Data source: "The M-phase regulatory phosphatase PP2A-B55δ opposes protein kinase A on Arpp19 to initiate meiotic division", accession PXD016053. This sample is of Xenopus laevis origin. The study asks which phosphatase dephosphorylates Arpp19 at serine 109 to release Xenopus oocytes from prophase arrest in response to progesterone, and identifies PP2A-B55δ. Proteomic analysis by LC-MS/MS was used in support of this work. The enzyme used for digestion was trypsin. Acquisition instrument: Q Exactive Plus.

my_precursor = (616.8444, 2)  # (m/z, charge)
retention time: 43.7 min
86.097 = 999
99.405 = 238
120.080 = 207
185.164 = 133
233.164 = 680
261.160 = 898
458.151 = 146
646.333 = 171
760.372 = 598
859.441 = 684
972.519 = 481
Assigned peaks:
- 646.33: y6
- 760.37: y7 +N
- 859.44: y8 +V
- 972.52: y9 +I
- 261.16: b2 +LF
- 233.16: a2
- 86.10: immonium L/I
- 120.08: immonium F
Best hit: LFIVNTRPAMA
Certainty: fairly high, 90%
Precursor mass error: -0.4 ppm; Explained intensity: 90%; Bonds covered: 4 of 10; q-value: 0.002; Observed mass: 1231.674 Da; Termini: one end was not made by the enzyme; Residues whose order the peaks leave open: L1-F2, T6-A11